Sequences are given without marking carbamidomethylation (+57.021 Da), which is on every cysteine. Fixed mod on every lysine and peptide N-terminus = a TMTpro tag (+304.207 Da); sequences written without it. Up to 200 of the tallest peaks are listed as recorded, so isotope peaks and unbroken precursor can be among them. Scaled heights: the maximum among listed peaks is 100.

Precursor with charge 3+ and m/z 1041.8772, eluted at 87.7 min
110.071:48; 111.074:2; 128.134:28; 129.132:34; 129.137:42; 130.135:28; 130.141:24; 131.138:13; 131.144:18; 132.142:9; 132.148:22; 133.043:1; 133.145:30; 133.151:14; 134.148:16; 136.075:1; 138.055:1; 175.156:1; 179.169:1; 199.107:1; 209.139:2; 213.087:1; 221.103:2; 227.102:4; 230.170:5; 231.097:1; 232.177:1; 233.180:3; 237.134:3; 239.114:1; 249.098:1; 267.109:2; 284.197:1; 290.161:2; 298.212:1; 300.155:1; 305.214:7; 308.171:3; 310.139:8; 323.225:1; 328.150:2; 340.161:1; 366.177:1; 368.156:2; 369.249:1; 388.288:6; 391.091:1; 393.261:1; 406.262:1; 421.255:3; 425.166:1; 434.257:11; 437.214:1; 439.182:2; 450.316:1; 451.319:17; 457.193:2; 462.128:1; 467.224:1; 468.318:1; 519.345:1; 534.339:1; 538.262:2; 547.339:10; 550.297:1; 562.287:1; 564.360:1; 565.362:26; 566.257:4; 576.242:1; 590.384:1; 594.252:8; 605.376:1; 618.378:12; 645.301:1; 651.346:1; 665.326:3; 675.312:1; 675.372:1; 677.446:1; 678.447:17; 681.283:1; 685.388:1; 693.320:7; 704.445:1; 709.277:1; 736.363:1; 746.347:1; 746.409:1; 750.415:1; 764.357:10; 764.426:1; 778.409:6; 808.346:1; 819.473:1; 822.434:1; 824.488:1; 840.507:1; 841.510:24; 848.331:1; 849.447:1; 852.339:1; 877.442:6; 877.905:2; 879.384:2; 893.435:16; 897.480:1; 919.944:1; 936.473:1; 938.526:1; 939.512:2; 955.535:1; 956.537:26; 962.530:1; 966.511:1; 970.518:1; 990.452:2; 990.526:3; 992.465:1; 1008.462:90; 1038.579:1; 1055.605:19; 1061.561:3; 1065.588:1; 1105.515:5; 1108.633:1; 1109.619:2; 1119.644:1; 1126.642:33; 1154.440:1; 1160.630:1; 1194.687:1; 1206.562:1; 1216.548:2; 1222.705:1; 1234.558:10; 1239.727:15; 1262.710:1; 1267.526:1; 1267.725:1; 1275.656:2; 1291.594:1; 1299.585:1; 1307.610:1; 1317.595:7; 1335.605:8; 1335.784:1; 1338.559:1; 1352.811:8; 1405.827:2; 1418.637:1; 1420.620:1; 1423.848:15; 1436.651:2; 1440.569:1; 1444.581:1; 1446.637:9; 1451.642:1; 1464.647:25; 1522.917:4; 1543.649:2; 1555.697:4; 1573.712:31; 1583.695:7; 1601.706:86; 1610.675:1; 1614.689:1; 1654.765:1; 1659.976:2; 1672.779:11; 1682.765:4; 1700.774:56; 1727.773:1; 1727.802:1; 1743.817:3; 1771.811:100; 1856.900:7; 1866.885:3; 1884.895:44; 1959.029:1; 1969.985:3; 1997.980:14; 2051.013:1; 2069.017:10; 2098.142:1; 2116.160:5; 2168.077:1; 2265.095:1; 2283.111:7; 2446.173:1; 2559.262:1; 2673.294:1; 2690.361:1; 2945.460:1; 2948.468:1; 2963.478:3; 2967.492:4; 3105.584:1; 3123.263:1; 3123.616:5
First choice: ELACDDPETEHVALIAVDYLNK
ID confidence: 99%
PTMs: only the fixed ones
Monoisotopic mass: 3122.6091 Da
Matched intensity: 90%
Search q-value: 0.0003
Protein's organism: Rattus norvegicus
Order taken from the database: none
Peak annotations:
| m/z | ion |
|---|---|
| 1771.81 | b13 |
| 1008.46 | b6 |
| 1601.71 | b11 |
| 1700.77 | b12 |
| 110.07 | immonium H |
| 1884.90 | b14 |
| 129.14 | reporter |
| 129.13 | reporter |
| 1126.64 | y7 |
| 1573.71 | a11 |
| 133.15 | reporter |
| 130.14 | reporter |
| 128.13 | reporter |
| 956.54 | y5 |
| 565.36 | y2 |
| 1464.65 | b10 |
| 130.14 | reporter |
| 841.51 | y4 |
| 132.15 | reporter |
| 1055.61 | y6 |
| 131.14 | reporter |
| 678.45 | y3 |
| 451.32 | y1 |
| 893.44 | b5 |
| 134.15 | reporter |
| 1239.73 | y8 |
| 1423.85 | y10 |
| 1997.98 | b15 |
| 133.15 | reporter |
| 131.14 | reporter |
| 618.38 | b3 |
| 1672.78 | a12 |
| 434.26 | b1 |
| 2069.02 | b16 |
| 1234.56 | b8 |
| 547.34 | b2 |
| 1446.64 | b10-H2O |
| 132.14 | reporter |
| 594.25 | internal PETEH |
| 1352.81 | y9 |
| 310.14 | internal PET-H2O |
| 1335.61 | b9 |
| 1856.90 | a14 |
| 1317.60 | b9-H2O |
| 693.32 | internal PETEHV |
| 2283.11 | b18 |
| 1583.70 | b11-H2O |
| 305.21 | cleaved tag |
| 778.41 | b4 |
| 2116.16 | y16 |
| 1105.52 | b7 |
| 3123.62 | prec |
| 227.10 | internal PE |
| 1682.77 | b12-H2O |
| 1522.92 | y11 |
| 237.13 | internal HV |
| 1969.99 | a15 |
| 308.17 | internal HVA |
| 1866.89 | b14-H2O |
| 421.26 | y4(2+) |
| 1743.82 | a13 |
| 209.14 | internal HV-CO |
| 1659.98 | y12 |
| 1109.62 | y7-NH3 |
| 328.15 | internal PET |
| 457.19 | internal PETE |
| 267.11 | internal EH |
| 368.16 | internal TEH |
| 1436.65 | a10 |
| 1405.83 | y10-H2O |
| 1216.55 | b8-H2O |
| 939.51 | y5-NH3 |
| 111.07 | immonium H iso1 |
| 990.45 | b6-H2O |
| 2168.08 | b17 |
| 391.09 | internal CDD |
| 366.18 | internal EHV |
| 437.21 | internal EHVA |
| 2446.17 | b19 |
| 1206.56 | a8 |
| 1222.71 | y8-NH3 |
| 406.26 | a1 |
| 467.22 | internal TEHV |
| 199.11 | internal PE-CO |
| 213.09 | internal DP |
| 519.35 | a2 |
| 1038.58 | y6-NH3 |
| 1307.61 | a9 |
| 369.25 | internal ALIA |
| 136.08 | immonium Y |
| 298.21 | internal ALI |
| 284.20 | internal VAL |
| 239.11 | internal EH-CO |
| 824.49 | y4-NH3 |
| 750.42 | a4 |
| 1108.63 | y7-H2O |
| 249.10 | internal EH-H2O |
| 2673.29 | b21 |
| 231.10 | internal ET |
| 2559.26 | b20 |
| 2098.14 | y16-H2O |
| 2690.36 | y21 |
| 1335.78 | y9-NH3 |
| 590.38 | a3 |
| 2051.01 | b16-H2O |
| 462.13 | internal ACDD |
| 938.53 | y5-H2O |
| 133.04 | immonium C(cam) |
| 2265.10 | b18-H2O |

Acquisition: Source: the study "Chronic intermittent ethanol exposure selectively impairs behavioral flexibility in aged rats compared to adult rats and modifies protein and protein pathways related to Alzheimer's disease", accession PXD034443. In terms of species, the sample is from Rattus norvegicus. The sample: material: hippocampus; time: aged (70 weeks old at start); tmt mix: ethanol gavage and water gavage rats; fraction: 18. Proteins were cut into peptides with trypsin. For these measurements the instrument was Q Exactive HF.